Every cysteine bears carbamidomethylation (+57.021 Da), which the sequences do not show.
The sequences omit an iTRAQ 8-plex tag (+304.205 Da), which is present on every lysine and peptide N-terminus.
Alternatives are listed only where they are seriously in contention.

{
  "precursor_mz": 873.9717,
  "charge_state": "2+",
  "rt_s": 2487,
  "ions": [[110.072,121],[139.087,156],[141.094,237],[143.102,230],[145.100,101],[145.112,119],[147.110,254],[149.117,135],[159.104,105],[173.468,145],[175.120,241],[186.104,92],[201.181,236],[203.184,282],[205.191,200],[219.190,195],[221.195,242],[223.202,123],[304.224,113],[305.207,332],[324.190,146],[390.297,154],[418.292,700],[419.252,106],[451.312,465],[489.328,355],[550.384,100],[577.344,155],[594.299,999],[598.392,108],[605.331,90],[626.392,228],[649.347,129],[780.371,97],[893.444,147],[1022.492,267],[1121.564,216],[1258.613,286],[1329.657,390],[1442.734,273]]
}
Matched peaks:
y1: 175.120
y5: 594.299
y7: 780.371
y8: 893.444
y9: 1022.492
y10: 1121.564
y11: 1258.613
y12: 1329.657
b1: 418.292
b2: 489.328
b3: 626.392
a1: 390.297
a3: 598.392
imm(H): 110.072
Assignment: IAHVELADAGQYR
Reliability: 99%
Mods: only the fixed ones
Molecular formula: C70[13C]7H123N22[15N]O23
Share of listed intensity explained: 48%
Backbone bonds with an ion: 8 of 12
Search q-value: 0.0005
Observed mass: 1745.929 Da
Order not fixed by the main ion series: A7-D8, A9-Y12

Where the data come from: The material is from Sus scrofa domesticus. Weaned piglets were fed a control diet (1.31% lysine), a lysine-deficient diet (0.83%), or a lysine-deficient diet followed by rescue with the control level, to test whether satellite cells and the mTORC1 pathway mediate lysine-driven muscle growth. Longissimus dorsi muscle from day 28 was analysed by 8-plex iTRAQ proteomics, with the three diet groups multiplexed in each run. Conditions of this sample: run type: fraction series; strain: Duroc x Landrace x Large White crossbred; material: longissimus dorsi skeletal muscle; multiplexed diets: control (1.31% lysine), lysine deficiency (0.83% lysine), lysine rescue, pooled reference; fraction: 14. Proteolysis: trypsin. Instrument and fragmentation method: Orbitrap Fusion, HCD.